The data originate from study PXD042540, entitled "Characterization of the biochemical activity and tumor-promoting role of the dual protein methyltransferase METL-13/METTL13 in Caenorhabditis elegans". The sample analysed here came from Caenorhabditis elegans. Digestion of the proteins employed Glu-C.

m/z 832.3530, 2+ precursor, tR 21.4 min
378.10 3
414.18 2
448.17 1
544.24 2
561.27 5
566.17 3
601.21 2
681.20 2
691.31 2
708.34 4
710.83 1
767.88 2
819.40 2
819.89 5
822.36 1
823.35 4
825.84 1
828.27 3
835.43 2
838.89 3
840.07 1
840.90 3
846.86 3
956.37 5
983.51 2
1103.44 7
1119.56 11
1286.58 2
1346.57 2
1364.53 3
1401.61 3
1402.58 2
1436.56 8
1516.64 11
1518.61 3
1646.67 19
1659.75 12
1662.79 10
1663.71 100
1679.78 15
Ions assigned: 566.17 (y5) | 681.20 (y6 +D) | 828.27 (y7 +F) | 956.37 (y8 +K) | 1103.44 (y9 +F) | 1364.53 (y11 +NF) | 561.27 (b5) | 708.34 (b6 +F) | 983.51 (b8 +KF) | 1286.58 (b11 +DGM) | 1401.61 (b12 +D) | 1516.64 (b13 +D) | 544.24 (b5-NH3) | 691.31 (b6-NH3) | 819.40 (b7-NH3) | 823.35 (parent-H2O++)
Sequences that fit:
1. IDANFFKFDGMDDE [0.99]
Modifications: none
Molecular formula: C74H102N16O26S
Bonds covered: 9 of 13
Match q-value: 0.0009
Protein: Zinc finger CCCH domain-containing protein 15 homolog (F27D4.4, Q93618)
Protein positions: 318-331
Observed mass: 1662.691 Da
Order taken from the database: I1-A3, N4-F5, G10-M11